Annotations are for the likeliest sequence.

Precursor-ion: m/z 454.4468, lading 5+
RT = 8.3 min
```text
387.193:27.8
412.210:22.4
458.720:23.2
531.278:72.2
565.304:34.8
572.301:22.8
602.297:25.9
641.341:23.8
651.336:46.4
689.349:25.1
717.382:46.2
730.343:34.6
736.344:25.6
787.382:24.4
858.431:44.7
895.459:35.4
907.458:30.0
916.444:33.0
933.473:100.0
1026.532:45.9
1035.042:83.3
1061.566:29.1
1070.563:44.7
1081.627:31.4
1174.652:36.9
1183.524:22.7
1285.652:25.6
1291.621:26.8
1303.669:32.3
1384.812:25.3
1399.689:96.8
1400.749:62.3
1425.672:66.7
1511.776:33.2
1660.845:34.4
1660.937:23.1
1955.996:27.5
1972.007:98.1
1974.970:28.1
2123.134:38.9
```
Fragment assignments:
mz,ion
387.193,internal-ETR
412.210,internal-PGKE
458.720,y8-NH3++
531.278,y9++
717.382,y6+
916.444,y8-NH3+
933.473,y8+
1026.532,y18-NH3++
1035.042,y18++
1061.566,y9+
1070.563,y19++
1174.652,y10+
1285.652,y11-H2O+
1303.669,y11+
1400.749,y12+
1511.776,y13-H2O+
1972.007,y17+
2123.134,y19-NH3+
Sequence: KAPGKEKEPELKSETRQQKG (prob. 90%)
PTMs: none
Calculated monoisotopic mass: 2267.2234 Da
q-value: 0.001
Observed mass: 2267.198 Da
Order taken from the database: G4-E8, S13-E14, T15-G20

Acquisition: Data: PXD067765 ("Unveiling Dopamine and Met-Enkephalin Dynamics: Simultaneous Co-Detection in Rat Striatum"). This sample is of Rattus norvegicus origin. Sample conditions: material: striatal slice releasate; extract: C18 microbead capture. The spectra come from peptides that were not subjected to protease digestion. Mass spectrometer: timsTOF Pro 2.